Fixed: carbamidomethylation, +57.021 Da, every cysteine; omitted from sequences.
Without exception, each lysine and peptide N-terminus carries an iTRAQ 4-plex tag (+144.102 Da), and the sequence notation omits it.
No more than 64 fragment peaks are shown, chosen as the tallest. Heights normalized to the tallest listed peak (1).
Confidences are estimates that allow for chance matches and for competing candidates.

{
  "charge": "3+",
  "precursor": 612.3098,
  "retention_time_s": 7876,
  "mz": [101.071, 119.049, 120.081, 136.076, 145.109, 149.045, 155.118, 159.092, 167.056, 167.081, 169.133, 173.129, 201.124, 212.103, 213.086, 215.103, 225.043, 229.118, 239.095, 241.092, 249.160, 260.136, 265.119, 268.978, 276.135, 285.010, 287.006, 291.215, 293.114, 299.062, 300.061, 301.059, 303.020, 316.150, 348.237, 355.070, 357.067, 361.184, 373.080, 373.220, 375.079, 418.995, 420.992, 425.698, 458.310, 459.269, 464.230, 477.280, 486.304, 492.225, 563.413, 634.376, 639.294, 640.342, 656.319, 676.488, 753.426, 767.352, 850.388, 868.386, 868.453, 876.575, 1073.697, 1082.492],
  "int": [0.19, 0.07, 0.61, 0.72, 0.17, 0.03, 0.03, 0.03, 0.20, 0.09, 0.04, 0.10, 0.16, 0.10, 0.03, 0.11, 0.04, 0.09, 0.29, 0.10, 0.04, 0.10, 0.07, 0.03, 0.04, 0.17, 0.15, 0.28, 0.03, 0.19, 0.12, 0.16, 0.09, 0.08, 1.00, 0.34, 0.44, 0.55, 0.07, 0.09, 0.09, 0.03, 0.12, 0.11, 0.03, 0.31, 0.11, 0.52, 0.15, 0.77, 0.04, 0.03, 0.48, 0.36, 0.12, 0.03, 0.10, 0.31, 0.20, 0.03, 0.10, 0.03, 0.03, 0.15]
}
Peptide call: TDMFQTVDLYEGK
Reliability: confident, 99%
Elemental formula: C76[13C]6H127N17[15N]2O26S
Theoretical neutral mass: 1833.9062 Da
Share of listed intensity explained: 66%
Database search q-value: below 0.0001
Organism: Mus musculus
Observed mass: 1833.908 Da
Peak assignments: 291.215: y1; 348.237: y2; 477.280: y3; 640.342: y4; 753.426: y5; 868.453: y6; 361.184: b2; 492.225: b3; 639.294: b4; 767.352: b5; 1082.492: b8; 459.269: y3-H2O; 850.388: b6-H2O; 464.230: a3; 173.129: internal TV-CO; 201.124: internal TV; 215.103: internal VD; 229.118: internal DL; 265.119: internal YE-CO; 276.135: internal FQ; 293.114: internal YE; 316.150: internal TVD; 101.071: imm(Q); 120.081: imm(F); 136.076: imm(Y); 145.109: intact tag

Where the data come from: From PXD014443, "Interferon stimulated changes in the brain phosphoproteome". The sample was prepared from Mus musculus. Experimental condition: material: primary astrocytes; extract: singly phosphorylated peptides; fraction: 2. Protein digestion was performed with trypsin. Acquisition was done on Q Exactive.